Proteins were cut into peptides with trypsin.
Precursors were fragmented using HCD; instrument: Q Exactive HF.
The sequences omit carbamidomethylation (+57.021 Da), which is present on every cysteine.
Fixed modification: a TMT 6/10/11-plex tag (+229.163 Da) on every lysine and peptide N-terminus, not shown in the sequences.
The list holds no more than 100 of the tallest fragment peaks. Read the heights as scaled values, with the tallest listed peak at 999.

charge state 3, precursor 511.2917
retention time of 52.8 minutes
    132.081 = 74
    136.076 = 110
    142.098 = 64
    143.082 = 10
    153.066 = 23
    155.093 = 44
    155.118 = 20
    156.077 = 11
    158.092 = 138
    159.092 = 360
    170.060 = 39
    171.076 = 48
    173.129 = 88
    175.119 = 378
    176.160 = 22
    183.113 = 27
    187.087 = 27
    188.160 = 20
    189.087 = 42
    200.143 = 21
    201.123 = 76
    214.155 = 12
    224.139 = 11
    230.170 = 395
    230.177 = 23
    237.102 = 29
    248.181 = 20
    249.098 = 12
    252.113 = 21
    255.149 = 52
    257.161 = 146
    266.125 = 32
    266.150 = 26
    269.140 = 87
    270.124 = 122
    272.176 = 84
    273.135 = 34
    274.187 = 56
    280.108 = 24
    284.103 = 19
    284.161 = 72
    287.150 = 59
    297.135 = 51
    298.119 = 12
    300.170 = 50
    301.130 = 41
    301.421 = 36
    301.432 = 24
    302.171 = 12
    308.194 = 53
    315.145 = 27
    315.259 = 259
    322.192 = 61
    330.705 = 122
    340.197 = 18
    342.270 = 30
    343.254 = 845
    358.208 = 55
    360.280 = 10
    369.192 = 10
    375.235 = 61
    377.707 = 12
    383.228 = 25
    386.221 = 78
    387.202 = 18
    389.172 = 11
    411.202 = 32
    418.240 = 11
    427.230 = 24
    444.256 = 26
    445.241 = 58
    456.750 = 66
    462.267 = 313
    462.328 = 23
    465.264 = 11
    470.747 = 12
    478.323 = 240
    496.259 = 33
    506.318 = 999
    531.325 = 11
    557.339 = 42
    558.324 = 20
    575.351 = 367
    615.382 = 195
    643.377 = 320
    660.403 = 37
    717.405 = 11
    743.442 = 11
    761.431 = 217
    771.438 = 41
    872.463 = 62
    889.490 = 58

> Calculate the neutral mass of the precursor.
The m/z less the proton mass (1.00728), all multiplied by 3, is 1530.853 Da.

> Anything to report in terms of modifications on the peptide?
No, none.

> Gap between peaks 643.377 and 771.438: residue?
The step is 128.061; glutamine (Q) has residue mass 128.059 and matches it.

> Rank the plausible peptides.
LYHQWLSTVR (99%)

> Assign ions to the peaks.
immonium Y (136.076), y1-NH3 (158.092), immonium W (159.092), internal-ST-H2O (171.076), internal-LS-CO (173.129), y1 (175.119), internal-LS-H2O (183.113), internal-ST (189.087), internal-LS (201.123), cleaved tag (230.170), y2-NH3 (257.161), internal-HQ (266.125), internal-WL-CO (272.176), internal-YH-CO (273.135), y2 (274.187), internal-LST-H2O (284.161), internal-QW-CO (287.150), internal-WL (300.170), internal-YH (301.130), internal-LST (302.171), internal-QW (315.145), a1 (315.259), b3++ (322.192), b1 (343.254), y3-NH3 (358.208), internal-WLS-H2O (369.192), y3 (375.235), b4-NH3++ (377.707), b4++ (386.221), internal-WLS (387.202), y4-H2O (444.256), y4 (462.267), b5-NH3++ (470.747), a2 (478.323), b2 (506.318), y5-H2O (557.339), y5-NH3 (558.324), y5 (575.351), a3 (615.382), b3 (643.377), a4 (743.442), y6 (761.431), b4 (771.438), y7-NH3 (872.463), y7 (889.490)